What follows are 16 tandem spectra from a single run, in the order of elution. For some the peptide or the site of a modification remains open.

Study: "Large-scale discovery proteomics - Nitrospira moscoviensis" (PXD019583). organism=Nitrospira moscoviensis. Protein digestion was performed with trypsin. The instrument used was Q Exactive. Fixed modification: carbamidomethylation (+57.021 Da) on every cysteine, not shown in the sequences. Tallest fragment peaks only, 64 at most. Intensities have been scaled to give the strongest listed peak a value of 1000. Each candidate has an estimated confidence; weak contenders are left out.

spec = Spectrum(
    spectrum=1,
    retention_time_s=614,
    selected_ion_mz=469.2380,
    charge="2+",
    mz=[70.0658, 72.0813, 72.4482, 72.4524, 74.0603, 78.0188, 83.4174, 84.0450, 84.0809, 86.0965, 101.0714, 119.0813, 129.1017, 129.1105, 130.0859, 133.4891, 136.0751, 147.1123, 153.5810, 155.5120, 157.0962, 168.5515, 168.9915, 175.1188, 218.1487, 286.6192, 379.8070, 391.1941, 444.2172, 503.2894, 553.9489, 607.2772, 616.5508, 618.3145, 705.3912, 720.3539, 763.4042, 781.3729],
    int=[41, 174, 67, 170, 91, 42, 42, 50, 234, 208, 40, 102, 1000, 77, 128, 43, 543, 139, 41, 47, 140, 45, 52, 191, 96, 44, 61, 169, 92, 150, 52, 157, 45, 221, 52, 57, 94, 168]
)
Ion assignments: y1 (175.1188), y4 (503.2894), y5 (618.3145), y6 (781.3729), y6^2 (391.1941), b2 (157.0962), a2 (129.1017), imm V (72.0813), imm E-H2O (84.0450), imm K-NH3 (84.0809), imm Y (136.0751)
Assignment: GVYDEAKR (confidence 70%) or anything else (confidence 30%)

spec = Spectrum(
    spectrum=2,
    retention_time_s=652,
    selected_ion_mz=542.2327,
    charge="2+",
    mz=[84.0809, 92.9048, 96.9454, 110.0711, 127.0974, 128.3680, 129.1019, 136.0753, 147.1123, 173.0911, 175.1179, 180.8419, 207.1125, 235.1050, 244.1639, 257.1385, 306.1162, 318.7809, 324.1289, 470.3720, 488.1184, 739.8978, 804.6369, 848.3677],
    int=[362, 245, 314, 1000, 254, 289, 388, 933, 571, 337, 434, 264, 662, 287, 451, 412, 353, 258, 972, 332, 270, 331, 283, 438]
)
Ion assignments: -
Assignment: no reliable match

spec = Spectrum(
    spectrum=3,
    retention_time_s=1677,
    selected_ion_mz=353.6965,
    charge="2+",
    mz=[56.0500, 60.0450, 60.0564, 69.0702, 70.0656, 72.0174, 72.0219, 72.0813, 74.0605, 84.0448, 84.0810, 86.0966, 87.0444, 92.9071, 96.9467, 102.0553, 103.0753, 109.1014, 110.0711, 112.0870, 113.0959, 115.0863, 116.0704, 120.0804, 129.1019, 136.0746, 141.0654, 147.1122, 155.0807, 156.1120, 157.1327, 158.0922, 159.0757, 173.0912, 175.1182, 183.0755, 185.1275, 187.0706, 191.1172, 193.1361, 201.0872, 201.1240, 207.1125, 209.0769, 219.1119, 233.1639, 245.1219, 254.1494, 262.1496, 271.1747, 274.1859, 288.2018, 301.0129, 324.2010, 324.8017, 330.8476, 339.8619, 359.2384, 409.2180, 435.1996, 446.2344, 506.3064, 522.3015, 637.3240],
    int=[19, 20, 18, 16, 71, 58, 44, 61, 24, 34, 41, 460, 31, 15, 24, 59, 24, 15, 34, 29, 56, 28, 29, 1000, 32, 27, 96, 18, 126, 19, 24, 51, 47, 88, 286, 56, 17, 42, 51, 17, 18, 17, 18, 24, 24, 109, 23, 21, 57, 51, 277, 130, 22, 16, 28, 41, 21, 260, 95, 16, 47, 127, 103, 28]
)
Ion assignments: -
Assignment: not identified

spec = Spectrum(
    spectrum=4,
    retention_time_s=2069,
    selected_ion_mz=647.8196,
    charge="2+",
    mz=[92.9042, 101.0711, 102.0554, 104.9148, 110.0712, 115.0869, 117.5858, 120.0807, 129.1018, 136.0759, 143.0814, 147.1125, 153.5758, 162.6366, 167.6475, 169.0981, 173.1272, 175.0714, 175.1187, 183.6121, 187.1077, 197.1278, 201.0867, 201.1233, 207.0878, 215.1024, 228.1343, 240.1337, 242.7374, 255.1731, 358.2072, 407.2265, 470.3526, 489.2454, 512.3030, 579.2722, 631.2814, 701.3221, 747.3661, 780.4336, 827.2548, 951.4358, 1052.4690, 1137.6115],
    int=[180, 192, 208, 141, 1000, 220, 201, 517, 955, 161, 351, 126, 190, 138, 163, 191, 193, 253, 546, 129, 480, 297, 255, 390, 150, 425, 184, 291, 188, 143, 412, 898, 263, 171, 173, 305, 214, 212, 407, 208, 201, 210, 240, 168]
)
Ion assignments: -
Assignment: no peptide assigned

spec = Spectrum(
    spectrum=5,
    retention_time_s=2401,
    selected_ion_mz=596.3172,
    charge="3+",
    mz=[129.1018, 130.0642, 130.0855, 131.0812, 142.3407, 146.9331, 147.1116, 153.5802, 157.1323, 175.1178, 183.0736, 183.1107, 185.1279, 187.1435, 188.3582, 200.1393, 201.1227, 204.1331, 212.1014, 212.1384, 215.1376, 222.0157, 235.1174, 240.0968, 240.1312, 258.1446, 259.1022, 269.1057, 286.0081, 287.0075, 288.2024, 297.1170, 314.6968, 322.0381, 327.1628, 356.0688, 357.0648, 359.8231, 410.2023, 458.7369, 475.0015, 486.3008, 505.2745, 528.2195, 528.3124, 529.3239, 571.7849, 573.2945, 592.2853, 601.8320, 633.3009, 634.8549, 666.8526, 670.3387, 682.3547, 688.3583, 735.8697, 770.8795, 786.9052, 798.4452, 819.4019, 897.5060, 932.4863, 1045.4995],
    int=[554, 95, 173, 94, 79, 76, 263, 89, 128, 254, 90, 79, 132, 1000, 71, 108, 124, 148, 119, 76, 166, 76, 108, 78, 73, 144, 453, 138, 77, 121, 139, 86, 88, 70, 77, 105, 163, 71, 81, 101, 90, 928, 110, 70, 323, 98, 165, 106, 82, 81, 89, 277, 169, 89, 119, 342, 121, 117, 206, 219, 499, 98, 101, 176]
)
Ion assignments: y1 (147.1116), y2 (204.1331), y5 (528.3124), y14^2 (786.9052), b2 (215.1376), b13^2 (735.8697), y1-H2O (129.1018), y1-NH3 (130.0855), a2 (187.1435)
Assignment: TLDLERPAPHEPNLGK (confidence 85%) or anything else (confidence 15%)
Residues whose order the peaks leave open: T1-L2, D3-E11, P12-N13

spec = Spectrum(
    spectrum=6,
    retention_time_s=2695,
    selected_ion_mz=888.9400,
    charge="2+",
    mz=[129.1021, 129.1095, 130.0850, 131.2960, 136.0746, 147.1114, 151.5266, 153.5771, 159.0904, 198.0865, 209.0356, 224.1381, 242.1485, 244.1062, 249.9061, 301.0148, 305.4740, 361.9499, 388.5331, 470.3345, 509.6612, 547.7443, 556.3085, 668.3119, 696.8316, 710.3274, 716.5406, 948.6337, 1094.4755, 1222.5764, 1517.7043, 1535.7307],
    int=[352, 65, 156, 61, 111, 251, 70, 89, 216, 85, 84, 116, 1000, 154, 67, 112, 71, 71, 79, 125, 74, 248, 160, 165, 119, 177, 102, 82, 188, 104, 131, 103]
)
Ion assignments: -
Assignment: none found

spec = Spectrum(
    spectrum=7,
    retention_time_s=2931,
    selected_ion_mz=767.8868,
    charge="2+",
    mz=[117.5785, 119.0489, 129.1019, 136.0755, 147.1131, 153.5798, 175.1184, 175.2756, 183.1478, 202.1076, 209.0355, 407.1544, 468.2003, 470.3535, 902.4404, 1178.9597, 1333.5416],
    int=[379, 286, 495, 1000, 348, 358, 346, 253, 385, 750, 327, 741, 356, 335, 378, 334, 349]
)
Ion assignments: y1 (147.1131), y8 (902.4404), b3 (407.1544), y1-H2O (129.1019), imm Y (136.0755)
Assignment: YDQLIEAQEQVAK (confidence 45%) or anything else (confidence 55%)

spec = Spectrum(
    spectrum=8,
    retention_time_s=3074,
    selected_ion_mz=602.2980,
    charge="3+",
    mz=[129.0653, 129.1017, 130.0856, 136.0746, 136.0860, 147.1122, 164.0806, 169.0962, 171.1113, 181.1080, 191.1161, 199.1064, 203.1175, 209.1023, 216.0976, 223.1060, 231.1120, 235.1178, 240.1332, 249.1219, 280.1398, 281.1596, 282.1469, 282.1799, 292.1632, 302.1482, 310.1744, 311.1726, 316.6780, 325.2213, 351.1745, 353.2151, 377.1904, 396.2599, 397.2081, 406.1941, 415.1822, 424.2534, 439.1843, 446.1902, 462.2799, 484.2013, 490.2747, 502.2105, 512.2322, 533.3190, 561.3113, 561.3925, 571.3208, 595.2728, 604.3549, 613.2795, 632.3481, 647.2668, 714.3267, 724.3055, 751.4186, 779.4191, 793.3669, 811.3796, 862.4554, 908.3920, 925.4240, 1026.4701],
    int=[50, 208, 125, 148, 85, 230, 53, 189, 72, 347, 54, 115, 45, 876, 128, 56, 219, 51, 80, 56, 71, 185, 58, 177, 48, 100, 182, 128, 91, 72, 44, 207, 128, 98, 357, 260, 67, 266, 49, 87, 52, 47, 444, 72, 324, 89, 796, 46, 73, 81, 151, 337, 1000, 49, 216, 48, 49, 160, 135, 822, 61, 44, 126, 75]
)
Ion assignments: -
Assignment: unknown

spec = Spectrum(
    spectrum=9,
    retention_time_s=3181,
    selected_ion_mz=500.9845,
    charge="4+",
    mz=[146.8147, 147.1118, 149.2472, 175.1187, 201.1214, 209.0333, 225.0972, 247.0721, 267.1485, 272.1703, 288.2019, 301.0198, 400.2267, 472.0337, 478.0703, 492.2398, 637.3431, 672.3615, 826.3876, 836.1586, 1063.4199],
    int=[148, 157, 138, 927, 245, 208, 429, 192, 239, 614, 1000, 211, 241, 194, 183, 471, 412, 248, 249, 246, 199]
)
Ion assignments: y1 (175.1187), y2 (288.2019), y5 (637.3431), a2 (267.1485)
Assignment: FFSHQPDLNYDHPDLR (confidence 60%) or anything else (confidence 40%)

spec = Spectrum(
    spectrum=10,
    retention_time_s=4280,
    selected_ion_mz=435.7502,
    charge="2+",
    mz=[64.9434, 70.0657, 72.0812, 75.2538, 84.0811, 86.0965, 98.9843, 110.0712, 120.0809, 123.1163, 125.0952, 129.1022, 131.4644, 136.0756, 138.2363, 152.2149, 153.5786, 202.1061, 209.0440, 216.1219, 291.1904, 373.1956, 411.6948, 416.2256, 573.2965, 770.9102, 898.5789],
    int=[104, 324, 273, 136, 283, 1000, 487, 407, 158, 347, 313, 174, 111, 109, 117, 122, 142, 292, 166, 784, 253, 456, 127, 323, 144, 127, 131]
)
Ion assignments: -
Assignment: unknown

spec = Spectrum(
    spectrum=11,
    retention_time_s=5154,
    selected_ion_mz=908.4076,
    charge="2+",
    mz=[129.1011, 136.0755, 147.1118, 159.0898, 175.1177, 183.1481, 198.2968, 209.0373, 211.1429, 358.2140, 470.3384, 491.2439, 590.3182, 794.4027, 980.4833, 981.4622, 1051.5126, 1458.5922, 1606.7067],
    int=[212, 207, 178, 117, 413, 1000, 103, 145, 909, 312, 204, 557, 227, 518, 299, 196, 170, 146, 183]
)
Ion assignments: -
Assignment: no confident match

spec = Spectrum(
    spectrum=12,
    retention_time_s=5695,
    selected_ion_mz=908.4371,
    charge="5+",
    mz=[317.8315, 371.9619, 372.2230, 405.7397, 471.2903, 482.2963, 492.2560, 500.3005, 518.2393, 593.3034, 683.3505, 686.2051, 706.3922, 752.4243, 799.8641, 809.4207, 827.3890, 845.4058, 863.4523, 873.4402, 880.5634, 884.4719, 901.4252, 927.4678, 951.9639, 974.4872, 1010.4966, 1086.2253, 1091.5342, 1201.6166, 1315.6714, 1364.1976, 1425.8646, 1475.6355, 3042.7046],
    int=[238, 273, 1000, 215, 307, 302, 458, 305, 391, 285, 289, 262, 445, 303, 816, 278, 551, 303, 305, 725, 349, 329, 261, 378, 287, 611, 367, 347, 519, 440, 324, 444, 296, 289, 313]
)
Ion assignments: -
Assignment: no peptide assigned

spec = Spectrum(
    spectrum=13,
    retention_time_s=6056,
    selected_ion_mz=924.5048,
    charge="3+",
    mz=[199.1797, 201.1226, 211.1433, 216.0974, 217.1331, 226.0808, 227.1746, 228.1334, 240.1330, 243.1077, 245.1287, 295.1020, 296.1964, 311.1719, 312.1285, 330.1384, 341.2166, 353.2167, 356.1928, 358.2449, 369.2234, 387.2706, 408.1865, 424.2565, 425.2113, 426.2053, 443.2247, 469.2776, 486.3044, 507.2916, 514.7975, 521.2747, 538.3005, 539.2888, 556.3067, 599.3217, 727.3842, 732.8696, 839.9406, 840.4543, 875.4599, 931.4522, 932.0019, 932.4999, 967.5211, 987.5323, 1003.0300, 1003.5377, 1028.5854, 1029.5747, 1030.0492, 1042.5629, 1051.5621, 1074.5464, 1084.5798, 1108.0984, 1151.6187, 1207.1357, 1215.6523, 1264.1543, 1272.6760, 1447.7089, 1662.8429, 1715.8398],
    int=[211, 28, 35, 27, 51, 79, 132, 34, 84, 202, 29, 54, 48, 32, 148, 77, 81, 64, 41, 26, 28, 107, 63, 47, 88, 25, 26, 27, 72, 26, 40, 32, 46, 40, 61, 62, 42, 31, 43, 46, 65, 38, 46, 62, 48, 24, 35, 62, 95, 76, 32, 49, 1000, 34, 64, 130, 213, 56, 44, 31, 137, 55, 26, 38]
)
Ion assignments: -
Assignment: not identified

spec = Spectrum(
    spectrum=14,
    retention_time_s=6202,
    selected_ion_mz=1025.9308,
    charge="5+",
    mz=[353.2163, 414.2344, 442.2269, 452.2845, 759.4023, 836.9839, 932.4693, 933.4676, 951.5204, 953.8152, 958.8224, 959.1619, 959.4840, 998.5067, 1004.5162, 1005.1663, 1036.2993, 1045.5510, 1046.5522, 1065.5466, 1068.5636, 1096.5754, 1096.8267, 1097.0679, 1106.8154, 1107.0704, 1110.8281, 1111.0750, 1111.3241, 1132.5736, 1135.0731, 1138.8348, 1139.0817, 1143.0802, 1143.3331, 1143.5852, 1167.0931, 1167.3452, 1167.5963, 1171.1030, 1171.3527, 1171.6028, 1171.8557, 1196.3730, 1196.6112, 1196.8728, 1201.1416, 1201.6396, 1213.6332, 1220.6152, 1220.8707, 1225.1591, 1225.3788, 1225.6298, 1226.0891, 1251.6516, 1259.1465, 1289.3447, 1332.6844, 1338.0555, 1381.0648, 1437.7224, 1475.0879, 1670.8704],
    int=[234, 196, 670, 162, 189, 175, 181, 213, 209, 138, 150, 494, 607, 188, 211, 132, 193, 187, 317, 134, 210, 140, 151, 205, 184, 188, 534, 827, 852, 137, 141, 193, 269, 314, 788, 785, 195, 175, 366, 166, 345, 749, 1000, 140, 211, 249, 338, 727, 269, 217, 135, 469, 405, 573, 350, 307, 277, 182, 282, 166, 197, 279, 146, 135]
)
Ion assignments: -
Assignment: no reliable match

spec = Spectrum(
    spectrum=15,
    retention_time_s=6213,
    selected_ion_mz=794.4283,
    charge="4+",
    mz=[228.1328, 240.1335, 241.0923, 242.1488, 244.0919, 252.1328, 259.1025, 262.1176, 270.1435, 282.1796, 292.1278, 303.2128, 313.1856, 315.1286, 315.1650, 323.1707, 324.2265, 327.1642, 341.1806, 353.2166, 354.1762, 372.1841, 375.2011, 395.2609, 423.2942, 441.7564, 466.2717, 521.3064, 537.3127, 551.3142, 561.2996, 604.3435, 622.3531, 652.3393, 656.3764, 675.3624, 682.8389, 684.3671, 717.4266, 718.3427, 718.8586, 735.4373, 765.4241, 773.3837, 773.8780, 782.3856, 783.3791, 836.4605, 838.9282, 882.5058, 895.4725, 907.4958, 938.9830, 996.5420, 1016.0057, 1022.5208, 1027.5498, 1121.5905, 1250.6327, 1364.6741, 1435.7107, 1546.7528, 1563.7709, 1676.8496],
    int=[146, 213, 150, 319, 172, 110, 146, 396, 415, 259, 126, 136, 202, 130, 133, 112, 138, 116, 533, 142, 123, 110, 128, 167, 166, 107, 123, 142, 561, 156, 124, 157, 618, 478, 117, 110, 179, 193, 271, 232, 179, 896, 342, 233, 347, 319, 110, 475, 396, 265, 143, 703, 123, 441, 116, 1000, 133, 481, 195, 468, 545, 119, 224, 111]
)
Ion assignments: -
Assignment: unknown

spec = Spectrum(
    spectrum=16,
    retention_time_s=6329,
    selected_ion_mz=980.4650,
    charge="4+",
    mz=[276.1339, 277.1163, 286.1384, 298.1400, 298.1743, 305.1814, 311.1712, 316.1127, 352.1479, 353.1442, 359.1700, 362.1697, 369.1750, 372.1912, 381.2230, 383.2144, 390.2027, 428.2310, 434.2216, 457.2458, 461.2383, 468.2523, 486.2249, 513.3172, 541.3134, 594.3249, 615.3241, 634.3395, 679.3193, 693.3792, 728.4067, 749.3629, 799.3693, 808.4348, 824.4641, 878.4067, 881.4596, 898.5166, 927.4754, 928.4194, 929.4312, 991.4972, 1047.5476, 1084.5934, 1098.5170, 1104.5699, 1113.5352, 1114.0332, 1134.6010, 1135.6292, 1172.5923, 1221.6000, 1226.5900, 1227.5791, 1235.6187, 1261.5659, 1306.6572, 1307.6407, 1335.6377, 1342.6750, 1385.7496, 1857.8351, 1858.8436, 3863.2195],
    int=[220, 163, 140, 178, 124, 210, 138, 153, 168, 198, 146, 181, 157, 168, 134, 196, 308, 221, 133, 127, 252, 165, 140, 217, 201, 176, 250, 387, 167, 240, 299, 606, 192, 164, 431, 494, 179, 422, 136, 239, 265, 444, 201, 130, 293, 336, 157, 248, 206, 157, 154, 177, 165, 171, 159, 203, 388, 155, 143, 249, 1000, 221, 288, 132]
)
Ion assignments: -
Assignment: unknown